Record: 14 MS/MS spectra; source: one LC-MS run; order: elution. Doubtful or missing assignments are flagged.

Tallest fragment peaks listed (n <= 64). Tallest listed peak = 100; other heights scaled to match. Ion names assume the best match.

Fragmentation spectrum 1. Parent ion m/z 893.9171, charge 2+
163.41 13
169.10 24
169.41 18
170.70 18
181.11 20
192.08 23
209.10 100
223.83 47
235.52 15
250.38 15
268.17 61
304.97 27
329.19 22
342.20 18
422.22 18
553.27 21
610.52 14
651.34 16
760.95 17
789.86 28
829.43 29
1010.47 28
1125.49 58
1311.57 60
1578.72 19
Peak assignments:
329.19,y3
1010.47,y10
1125.49,y11
1311.57,y12
1578.72,y15
789.86,y15^2
209.10,b2
181.11,a2
169.10,internal PA
268.17,internal PAV
Ranking:
  AHPAVWN[Deamidated]GNHGTTNPGR: 90%
Formula: C76H111N27O24
Precursor error: -5.5 ppm
Explained intensity: 58%
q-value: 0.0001
Order not shown by the fragments: A1-H2, P3-V5, G8-N14, P15-R17

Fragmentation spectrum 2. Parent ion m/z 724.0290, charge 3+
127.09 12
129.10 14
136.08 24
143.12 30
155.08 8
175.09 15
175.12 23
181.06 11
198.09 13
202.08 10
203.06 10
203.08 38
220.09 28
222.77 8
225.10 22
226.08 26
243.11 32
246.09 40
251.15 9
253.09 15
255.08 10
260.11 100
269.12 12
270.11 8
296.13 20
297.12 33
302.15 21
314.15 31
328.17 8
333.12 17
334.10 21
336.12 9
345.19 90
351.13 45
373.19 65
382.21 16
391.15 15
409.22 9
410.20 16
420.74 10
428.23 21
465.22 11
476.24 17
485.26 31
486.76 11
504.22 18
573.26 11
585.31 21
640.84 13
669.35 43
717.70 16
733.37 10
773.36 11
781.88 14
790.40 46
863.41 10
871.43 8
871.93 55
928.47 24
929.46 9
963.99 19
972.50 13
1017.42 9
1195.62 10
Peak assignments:
175.12,y1
585.31,y5
420.74,y7^2
485.26,y8^2
640.84,y11^2
669.35,y12^2
733.37,y13^2
790.40,y14^2
871.93,y15^2
928.47,y16^2
963.99,y17^2
243.11,b2
314.15,b3
781.88,y14-17^2
863.41,y15-17^2
225.10,b2-18
226.08,b2-17
296.13,b3-18
297.12,b3-17
409.22,b4-18
410.20,b4-17
717.70,precursor-18^3
127.09,internal GP-28
155.08,internal GP
382.21,internal QGPV
136.08,immonium Y
Ranking:
  QNALYNQGPVDEVRPANQR at M+1: 99%
Formula: C91H145N31O31
Explained intensity: 42%
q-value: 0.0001
Order not shown by the fragments: Q1-N2, P9-D11, V13-R14, P15-Q18

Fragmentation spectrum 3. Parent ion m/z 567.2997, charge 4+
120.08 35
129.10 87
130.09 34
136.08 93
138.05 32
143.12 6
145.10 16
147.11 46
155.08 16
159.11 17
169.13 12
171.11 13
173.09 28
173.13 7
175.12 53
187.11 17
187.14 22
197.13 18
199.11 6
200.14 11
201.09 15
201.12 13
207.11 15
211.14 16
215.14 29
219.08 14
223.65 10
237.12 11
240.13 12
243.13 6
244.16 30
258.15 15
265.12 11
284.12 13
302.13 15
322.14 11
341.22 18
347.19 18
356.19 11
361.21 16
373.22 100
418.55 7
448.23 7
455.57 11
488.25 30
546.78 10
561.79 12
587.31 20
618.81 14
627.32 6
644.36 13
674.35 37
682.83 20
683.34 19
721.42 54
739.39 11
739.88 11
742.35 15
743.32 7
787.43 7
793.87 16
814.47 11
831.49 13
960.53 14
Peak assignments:
175.12,y1
373.22,y3
187.11,y3^2
488.25,y4
587.31,y5
674.35,y6
787.43,y7
243.13,b2
561.79,b9^2
618.81,b10^2
682.83,b11^2
455.57,b11^3
739.39,b12^2
356.19,y3-17
215.14,a2
284.12,internal SVD-18
302.13,internal SVD
Ranking:
  LEKDKEELHNQLLSVDPTR at M+2: 95%
Formula: C97H162N28O34
Explained intensity: 30%
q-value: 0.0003
Order not shown by the fragments: L1-E2, K3-H9, P17-T18

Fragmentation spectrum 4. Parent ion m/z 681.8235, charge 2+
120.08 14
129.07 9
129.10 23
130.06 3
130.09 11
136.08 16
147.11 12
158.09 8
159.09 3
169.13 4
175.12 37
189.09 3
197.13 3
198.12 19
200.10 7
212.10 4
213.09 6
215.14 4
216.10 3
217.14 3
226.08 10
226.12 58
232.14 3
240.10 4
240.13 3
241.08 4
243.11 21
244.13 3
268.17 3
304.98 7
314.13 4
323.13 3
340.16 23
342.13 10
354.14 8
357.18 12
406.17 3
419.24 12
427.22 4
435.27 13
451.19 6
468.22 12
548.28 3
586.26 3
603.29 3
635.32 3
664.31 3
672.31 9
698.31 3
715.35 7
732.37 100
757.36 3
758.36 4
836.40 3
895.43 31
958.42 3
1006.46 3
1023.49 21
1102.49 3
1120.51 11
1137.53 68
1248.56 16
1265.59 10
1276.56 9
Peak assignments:
175.12,y1
419.24,y3
548.28,y4
635.32,y5
732.37,y6
895.43,y7
1023.49,y8
1137.53,y9
1265.59,y10
226.12,b2
340.16,b3
468.22,b4
158.09,y1-17
715.35,y6-17
1006.46,y8-17
1120.51,y9-17
1248.56,y10-17
323.13,b3-17
451.19,b4-17
198.12,a2
243.11,internal QN
314.13,internal PSE
406.17,internal NQY
427.22,internal PSEL
136.08,immonium Y
Ranking:
  PQNQYPSELMR: 99%
Formula: C58H91N17O19S
Precursor error: -5.4 ppm
Explained intensity: 68%
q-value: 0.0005
Order not shown by the fragments: L9-M10

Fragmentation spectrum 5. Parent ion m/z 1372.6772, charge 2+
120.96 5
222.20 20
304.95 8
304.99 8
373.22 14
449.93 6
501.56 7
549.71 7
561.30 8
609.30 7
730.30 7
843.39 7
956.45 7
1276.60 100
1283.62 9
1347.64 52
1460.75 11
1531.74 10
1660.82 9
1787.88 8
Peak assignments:
373.22,y3
561.30,y5
1276.60,y13
1347.64,y14
1460.75,y15
1531.74,y16
1787.88,y18
843.39,b7
1283.62,b11
Ranking:
  ISEEQQQLQQALAPAQASSSSSTPTR at M+1: 90%
Formula: C112H187N35O45
Explained intensity: 70%
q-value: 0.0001
Order not shown by the fragments: I1-Q7, P14-S21, S22-T23, P24-R26

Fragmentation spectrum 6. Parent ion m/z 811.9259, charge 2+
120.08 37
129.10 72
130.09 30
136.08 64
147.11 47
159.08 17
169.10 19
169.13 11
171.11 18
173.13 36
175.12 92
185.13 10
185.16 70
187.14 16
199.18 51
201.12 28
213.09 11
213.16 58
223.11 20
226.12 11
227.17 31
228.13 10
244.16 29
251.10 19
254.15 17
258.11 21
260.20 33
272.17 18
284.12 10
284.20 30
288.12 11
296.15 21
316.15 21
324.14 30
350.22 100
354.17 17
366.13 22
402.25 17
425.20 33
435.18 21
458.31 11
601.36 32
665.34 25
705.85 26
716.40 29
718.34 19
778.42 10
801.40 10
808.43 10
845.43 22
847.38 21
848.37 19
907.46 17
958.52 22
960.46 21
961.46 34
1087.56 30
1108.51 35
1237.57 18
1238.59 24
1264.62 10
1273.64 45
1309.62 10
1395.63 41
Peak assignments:
147.11,y1
260.20,y2
601.36,y5
716.40,y6
845.43,y7
958.52,y8
1087.56,y9
1273.64,y10
705.85,y11^2
213.16,b2
350.22,b3
665.34,b5
778.42,b6
907.46,b7
129.10,y1-18
130.09,y1-17
185.16,a2
Ranking:
  VIHWELEN[Deamidated]NQVLK: 95%
Formula: C74H115N19O22
Precursor error: -5.6 ppm
Explained intensity: 38%
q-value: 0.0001
Order not shown by the fragments: V1-I2, N9-V11

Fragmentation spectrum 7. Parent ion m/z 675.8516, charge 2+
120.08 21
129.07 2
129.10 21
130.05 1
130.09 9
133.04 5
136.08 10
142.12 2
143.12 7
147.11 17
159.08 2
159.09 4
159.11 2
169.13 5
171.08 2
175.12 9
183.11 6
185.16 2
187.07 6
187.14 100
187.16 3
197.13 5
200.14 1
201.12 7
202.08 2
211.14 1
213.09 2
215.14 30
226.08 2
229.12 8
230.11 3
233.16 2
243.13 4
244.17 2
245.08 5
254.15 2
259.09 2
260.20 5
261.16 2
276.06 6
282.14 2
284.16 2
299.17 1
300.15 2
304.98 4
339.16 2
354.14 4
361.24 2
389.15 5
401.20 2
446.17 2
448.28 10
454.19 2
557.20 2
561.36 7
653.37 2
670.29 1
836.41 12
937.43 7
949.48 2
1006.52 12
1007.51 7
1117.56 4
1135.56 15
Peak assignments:
147.11,y1
260.20,y2
361.24,y3
448.28,y4
561.36,y5
836.41,y7
1006.52,y9
1135.56,y10
215.14,b2
401.20,b4
129.10,y1-18
130.09,y1-17
1117.56,y10-18
197.13,b2-18
187.14,a2
159.08,internal EG-28
183.11,internal LS-18
187.07,internal EG
201.12,internal LS
229.12,internal DL
243.13,internal LE
276.06,internal C[Carbamidomethyl]D
282.14,internal LEG-18
300.15,internal LEG
389.15,internal LC[Carbamidomethyl]D
446.17,internal GLC[Carbamidomethyl]D
133.04,immonium C(cam)
Ranking:
  TLEGLC[Carbamidomethyl]DLSTIK at M+1: 99%
Formula: C57H100N14O21S
Explained intensity: 69%
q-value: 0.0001
Order not shown by the fragments: T1-L2, C6-D7

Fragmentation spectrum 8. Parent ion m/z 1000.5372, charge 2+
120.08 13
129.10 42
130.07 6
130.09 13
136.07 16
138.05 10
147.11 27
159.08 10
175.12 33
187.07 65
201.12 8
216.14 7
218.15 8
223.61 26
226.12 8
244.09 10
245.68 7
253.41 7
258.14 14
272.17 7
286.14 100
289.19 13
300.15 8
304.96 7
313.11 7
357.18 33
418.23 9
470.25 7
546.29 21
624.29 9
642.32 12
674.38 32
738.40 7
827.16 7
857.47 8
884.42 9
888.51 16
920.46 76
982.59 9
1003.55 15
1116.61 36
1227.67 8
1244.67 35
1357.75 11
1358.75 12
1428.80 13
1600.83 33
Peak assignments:
147.11,y1
218.15,y2
289.19,y3
418.23,y4
546.29,y5
674.38,y6
888.51,y8
1003.55,y9
1116.61,y10
1244.67,y11
1357.75,y12
1428.80,y13
1600.83,y15
857.47,y16^2
187.07,b2
286.14,b3
642.32,b7
129.10,y1-18
130.09,y1-17
201.12,y2-17
1227.67,y11-17
624.29,b7-18
159.08,a2
258.14,a3
244.09,internal GDA
300.15,internal DAL
357.18,internal QLD
1358.75,y12 M+1
Ranking:
  GEVLGDALQLDTLKQEAAK at M+1: 99%
Formula: C86H147N23O31
Explained intensity: 70%
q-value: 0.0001
Order not shown by the fragments: G1-E2, G5-D6, T12-L13

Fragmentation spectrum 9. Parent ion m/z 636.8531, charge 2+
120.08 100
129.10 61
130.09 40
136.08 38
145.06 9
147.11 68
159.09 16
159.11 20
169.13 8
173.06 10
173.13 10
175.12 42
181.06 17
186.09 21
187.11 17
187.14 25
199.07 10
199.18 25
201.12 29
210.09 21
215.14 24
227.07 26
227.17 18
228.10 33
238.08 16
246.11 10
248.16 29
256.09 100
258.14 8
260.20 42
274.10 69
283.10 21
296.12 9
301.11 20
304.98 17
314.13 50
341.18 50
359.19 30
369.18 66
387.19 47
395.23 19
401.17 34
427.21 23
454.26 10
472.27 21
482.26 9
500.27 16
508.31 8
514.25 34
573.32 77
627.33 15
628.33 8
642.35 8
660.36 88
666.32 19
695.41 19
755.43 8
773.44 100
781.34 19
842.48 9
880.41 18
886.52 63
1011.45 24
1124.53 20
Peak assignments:
147.11,y1
260.20,y2
573.32,y5
660.36,y6
773.44,y7
886.52,y8
173.06,b2
274.10,b3
387.19,b4
500.27,b5
129.10,y1-18
130.09,y1-17
642.35,y6-18
755.43,y7-18
256.09,b3-18
369.18,b4-18
482.26,b5-18
145.06,a2
246.11,a3
359.19,a4
472.27,a5
173.13,internal LS-28
187.14,internal TL-28
199.18,internal LI-28
201.12,internal LS
215.14,internal TL
227.17,internal LI
296.12,internal PTD-18
314.13,internal PTD
401.17,internal SPTD
427.21,internal PTDI
Ranking:
  N[Deamidated]GTLILSPTDIK: 99%
Formula: C56H97N13O20
Precursor error: -4.4 ppm
Explained intensity: 61%
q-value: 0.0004
Order not shown by the fragments: N1-G2, P8-D10

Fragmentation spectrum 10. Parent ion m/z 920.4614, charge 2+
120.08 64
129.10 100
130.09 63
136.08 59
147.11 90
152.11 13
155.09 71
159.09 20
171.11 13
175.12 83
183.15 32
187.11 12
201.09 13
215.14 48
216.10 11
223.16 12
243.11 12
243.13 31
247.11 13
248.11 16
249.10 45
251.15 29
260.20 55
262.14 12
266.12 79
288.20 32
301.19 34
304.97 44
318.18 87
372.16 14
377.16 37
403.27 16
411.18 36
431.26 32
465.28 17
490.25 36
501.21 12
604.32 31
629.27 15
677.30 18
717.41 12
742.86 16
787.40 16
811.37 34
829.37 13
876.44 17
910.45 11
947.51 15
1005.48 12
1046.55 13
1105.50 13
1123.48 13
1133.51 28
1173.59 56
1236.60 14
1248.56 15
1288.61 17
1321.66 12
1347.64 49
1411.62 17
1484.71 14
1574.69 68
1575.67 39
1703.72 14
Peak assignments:
147.11,y1
260.20,y2
604.32,y5
717.41,y6
1347.64,y11
1484.71,y12
742.86,y12^2
243.13,b2
1236.60,b10
129.10,y1-18
130.09,y1-17
1105.50,b9-18
215.14,a2
159.09,immonium W
Ranking:
  ELLHN[Deamidated]QNSWLNTELK: 65%
  ELLHNQN[Deamidated]SWLNTELK: 30%

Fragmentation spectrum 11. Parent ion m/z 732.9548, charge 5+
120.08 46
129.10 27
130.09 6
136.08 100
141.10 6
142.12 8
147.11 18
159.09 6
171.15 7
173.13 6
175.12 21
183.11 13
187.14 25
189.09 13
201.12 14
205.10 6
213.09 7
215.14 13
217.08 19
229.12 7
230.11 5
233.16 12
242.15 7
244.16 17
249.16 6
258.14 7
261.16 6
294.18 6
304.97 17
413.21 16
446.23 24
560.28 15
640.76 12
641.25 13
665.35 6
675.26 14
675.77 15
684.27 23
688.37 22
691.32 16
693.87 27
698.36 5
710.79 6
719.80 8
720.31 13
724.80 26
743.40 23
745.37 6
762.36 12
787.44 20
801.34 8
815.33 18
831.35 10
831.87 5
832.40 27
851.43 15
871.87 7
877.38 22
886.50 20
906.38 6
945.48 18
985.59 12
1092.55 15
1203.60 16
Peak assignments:
147.11,y1
413.21,y3
688.37,y5
787.44,y6
886.50,y7
985.59,y8
665.35,y11^2
693.87,y12^2
743.40,y13^2
851.43,y15^2
215.14,b2
129.10,y1-18
130.09,y1-17
258.14,y2-18
294.18,b3-18
831.87,b15-18^2
187.14,a2
120.08,immonium F
136.08,immonium Y
Ranking:
  LTPPVQEEMGHC[Carbamidomethyl]DSVYLSEVGDTQVVVFKHEK at M+3: 90%
Formula: C160H249N41O53S2
Explained intensity: 42%
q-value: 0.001
Order not shown by the fragments: L1-T2, P3-L17, S18-E19, D22-Q24, F28-K29, H30-E31

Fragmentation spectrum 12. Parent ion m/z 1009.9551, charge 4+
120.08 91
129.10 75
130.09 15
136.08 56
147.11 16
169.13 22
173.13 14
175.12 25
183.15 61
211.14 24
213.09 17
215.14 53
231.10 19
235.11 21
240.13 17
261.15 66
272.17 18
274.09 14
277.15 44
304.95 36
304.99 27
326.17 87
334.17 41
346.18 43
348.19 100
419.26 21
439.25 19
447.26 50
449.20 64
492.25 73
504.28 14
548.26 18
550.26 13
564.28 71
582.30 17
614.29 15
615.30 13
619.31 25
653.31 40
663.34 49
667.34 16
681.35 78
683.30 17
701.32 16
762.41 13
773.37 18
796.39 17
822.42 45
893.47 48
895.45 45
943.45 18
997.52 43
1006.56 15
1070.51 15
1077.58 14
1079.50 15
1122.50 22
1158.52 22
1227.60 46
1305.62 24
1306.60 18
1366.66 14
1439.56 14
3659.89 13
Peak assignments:
147.11,y1
261.15,y2
997.52,y8
1122.50,y20^2
614.29,b5
701.32,b6
943.45,b8
1158.52,b10
1305.62,b11
653.31,b11^2
129.10,y1-18
130.09,y1-17
548.26,y9-17^2
796.39,b7-18
348.19,internal SLF
120.08,immonium F
Ranking:
  HESLFSLETNFLEEDSGGSC[Carbamidomethyl]SQRPSQDPFQQHVNK at M+2: 80%

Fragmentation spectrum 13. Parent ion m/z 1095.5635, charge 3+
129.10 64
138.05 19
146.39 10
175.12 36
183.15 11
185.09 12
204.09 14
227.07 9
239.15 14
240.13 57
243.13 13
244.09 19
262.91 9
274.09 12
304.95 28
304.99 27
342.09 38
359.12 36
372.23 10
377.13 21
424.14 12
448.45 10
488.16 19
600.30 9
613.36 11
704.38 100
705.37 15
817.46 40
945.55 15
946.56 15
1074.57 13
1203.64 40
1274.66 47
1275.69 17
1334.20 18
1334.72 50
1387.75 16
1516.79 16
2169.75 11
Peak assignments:
175.12,y1
704.38,y6
817.46,y7
945.55,y8
1203.64,y10
1274.66,y11
1387.75,y12
1516.79,y13
1334.20,y24^2
488.16,b4
227.07,b2-18
342.09,b3-18
243.13,internal LE
244.09,internal DQ
359.12,internal DDQ
1334.72,y24^2 M+1
Ranking:
  EDDQKPLTSSNPVLELELAEEKLPMTLSR at M+2: 90%
Formula: C141H236N36O51S
Explained intensity: 55%
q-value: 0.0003
Order not shown by the fragments: E1-Q4, P6-L16, P24-S28

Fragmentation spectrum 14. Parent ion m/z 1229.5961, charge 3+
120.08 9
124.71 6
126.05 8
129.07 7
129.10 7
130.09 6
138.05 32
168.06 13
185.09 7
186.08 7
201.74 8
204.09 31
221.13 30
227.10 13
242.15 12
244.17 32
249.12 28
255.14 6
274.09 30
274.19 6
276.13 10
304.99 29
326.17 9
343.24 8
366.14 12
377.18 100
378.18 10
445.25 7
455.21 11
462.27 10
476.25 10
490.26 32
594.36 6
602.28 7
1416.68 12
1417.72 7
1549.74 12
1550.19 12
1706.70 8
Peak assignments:
244.17,y2
343.24,y3
1416.68,y12
249.12,b2
377.18,b3
490.26,b4
129.10,y1-18
130.09,y1-17
221.13,a2
462.27,a4
227.10,internal PE
242.15,internal QI
276.13,internal FQ
326.17,internal VPE
455.21,internal PEVE
602.28,internal PEVEF
120.08,immonium F
Ranking:
  TFQIVPEVEFSSSSDLFQDISQQEDQKTEVPK at M+1: 55%

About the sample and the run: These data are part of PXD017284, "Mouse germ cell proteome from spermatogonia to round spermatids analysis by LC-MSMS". The sample under study is from Mus musculus. Sample conditions: material: male germ cells; fraction: fraction 2. Proteins were cut into peptides with trypsin. Setup: Q Exactive HF, HCD.